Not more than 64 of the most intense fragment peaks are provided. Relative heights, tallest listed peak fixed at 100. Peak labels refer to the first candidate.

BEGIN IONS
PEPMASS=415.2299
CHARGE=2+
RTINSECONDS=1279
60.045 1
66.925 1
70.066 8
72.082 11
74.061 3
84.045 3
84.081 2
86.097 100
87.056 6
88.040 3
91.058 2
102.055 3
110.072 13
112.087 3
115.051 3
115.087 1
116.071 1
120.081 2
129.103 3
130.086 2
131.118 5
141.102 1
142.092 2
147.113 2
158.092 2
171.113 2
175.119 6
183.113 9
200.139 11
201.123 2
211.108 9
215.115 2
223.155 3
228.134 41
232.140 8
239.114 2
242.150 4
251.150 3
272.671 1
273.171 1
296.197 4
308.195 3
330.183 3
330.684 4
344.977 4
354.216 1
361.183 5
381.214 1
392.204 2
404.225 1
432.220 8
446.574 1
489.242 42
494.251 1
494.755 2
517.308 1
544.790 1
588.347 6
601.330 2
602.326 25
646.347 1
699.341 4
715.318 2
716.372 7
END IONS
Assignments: 86.097 [imm L/I]; 489.242 [y5]; 228.134 [b2]; 602.326 [y6]; 200.139 [a2]; 211.108 [b2-NH3]; 432.220 [y4]; 232.140 [y2]; 716.372 [y7]; 175.119 [y1]; 87.056 [imm N]; 361.183 [y3]; 699.341 [y7-NH3]; 242.150 [int. IGA]; 102.055 [imm E]; 84.045 [imm E-H2O]; 112.087 [imm R-NH3]; 158.092 [y1-NH3]; 171.113 [int. IG]; 215.115 [y2-NH3]; 381.214 [b4-NH3]
Interpretation: LNIGAEGR
Assignment confidence: confident, 99%
PTMs: none
Molecular formula: C34H60N12O12
Bond coverage: 7 of 7
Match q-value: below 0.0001
Protein's organism: Paracoccus denitrificans
Measured neutral mass: 828.445 Da
Residues the ladder does not order: none

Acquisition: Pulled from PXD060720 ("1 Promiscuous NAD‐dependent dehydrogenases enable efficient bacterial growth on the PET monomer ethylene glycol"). The sample was sourced from Paracoccus denitrificans SD1. The sample: material: cells. enzyme=trypsin. Recorded with HCD fragmentation (instrument: Orbitrap Exploris 480).